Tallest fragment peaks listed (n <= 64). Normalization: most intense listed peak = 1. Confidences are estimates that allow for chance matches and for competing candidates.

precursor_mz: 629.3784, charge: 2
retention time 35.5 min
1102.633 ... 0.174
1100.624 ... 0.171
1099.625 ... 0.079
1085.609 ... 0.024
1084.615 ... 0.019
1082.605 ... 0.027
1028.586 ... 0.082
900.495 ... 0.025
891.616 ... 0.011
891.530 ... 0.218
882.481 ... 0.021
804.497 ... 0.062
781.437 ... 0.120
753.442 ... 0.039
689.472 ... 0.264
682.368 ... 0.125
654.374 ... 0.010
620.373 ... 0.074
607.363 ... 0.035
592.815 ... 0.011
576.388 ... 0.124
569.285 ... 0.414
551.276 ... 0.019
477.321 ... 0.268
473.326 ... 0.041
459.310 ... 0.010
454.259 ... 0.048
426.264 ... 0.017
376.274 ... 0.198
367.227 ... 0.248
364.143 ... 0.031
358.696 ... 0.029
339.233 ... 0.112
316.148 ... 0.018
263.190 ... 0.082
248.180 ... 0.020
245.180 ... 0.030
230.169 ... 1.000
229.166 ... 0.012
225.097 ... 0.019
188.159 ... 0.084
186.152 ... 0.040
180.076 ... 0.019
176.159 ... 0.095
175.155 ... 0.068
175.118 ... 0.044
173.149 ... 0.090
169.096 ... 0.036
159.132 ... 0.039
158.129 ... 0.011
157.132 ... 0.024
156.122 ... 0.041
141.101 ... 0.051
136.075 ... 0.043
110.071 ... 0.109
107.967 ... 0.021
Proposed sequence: [TMT6plex]-HSDLVTK[TMT6plex]
Confidence: 0.99
Close rivals: n/a
Calculated monoisotopic mass: 1256.7494 Da | Mass error: -5.7 ppm | Explained intensity: 68% | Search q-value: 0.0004 | Protein match: Acetyl-CoA carboxylase 1 (Acaca, Q5SWU9) | Taxon: Mus musculus
What each peak is:
1102.633 ... 0.174 [n/a]
1100.624 ... 0.171 [n/a]
1099.625 ... 0.079 [n/a]
1085.609 ... 0.024 [n/a]
1084.615 ... 0.019 [n/a]
1082.605 ... 0.027 [n/a]
1028.586 ... 0.082 [n/a]
900.495 ... 0.025 [n/a]
891.616 ... 0.011 [n/a]
891.530 ... 0.218 [y6]
882.481 ... 0.021 [b6]
804.497 ... 0.062 [y5]
781.437 ... 0.120 [b5]
753.442 ... 0.039 [a5]
689.472 ... 0.264 [y4]
682.368 ... 0.125 [b4]
654.374 ... 0.010 [a4]
620.373 ... 0.074 [precursor-H2O^2]
607.363 ... 0.035 [n/a]
592.815 ... 0.011 [n/a]
576.388 ... 0.124 [y3]
569.285 ... 0.414 [b3]
551.276 ... 0.019 [b3-H2O]
477.321 ... 0.268 [y2]
473.326 ... 0.041 [n/a]
459.310 ... 0.010 [y2-H2O]
454.259 ... 0.048 [b2]
426.264 ... 0.017 [a2]
376.274 ... 0.198 [y1]
367.227 ... 0.248 [b1]
364.143 ... 0.031 [n/a]
358.696 ... 0.029 [n/a]
339.233 ... 0.112 [a1]
316.148 ... 0.018 [internal SDL]
263.190 ... 0.082 [n/a]
248.180 ... 0.020 [n/a]
245.180 ... 0.030 [n/a]
230.169 ... 1.000 [cleaved tag]
229.166 ... 0.012 [n/a]
225.097 ... 0.019 [n/a]
188.159 ... 0.084 [n/a]
186.152 ... 0.040 [n/a]
180.076 ... 0.019 [n/a]
176.159 ... 0.095 [n/a]
175.155 ... 0.068 [n/a]
175.118 ... 0.044 [n/a]
173.149 ... 0.090 [n/a]
169.096 ... 0.036 [n/a]
159.132 ... 0.039 [n/a]
158.129 ... 0.011 [n/a]
157.132 ... 0.024 [n/a]
156.122 ... 0.041 [n/a]
141.101 ... 0.051 [n/a]
136.075 ... 0.043 [n/a]
110.071 ... 0.109 [imm(H)]
107.967 ... 0.021 [n/a]

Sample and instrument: The origin of the sample is Mus musculus. The sample: material: CD4+ T cell blasts; extract: streptavidin affinity purification; mixed: p110δ-AviTag vs control pull-down, unstimulated vs TCR-stimulated. Digestion enzyme: trypsin. Fragmentation: HCD; instrument: Q Exactive Plus.